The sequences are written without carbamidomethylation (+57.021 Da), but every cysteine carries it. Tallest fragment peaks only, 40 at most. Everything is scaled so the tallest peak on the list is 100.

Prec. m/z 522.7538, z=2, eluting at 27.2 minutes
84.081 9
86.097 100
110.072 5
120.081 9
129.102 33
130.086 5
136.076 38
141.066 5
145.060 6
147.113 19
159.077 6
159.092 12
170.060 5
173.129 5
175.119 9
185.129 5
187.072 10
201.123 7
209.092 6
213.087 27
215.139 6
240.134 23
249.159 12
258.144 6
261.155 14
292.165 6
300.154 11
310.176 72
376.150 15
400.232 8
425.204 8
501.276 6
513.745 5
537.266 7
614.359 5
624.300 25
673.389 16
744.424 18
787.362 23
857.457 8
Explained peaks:
y1 +K	147.113
y2 +N	261.155
y4 +FE	537.266
y5 +S	624.300
y6 +Y	787.362
b2 +GS	145.060
b3 +L	258.144
y1-H2O	129.102
y1-NH3	130.086
b3-H2O	240.134
parent-H2O++	513.745
internal-SL-CO	173.129
internal-SL	201.123
imm K-NH3	84.081
imm L/I	86.097
imm F	120.081
imm Y	136.076
Candidate peptides:
* GSLYSFENK [99%]
Mods: none; Mass error: +0.6 ppm; Bonds covered: 6 of 8; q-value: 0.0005; Protein: Regucalcin (PSYICH_LOCUS5830, A0A9P0G9P1); Protein positions: 167-175; Taxon: Psylliodes chrysocephalus; Precursor neutral mass: 1043.493 Da

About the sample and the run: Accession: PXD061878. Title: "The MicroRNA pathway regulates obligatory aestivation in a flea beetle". In terms of species, the sample is from Psylliodes chrysocephalus. Sample details: material: whole body, adult females (pool of 4). The digest was prepared with trypsin. Setup: Q Exactive, HCD.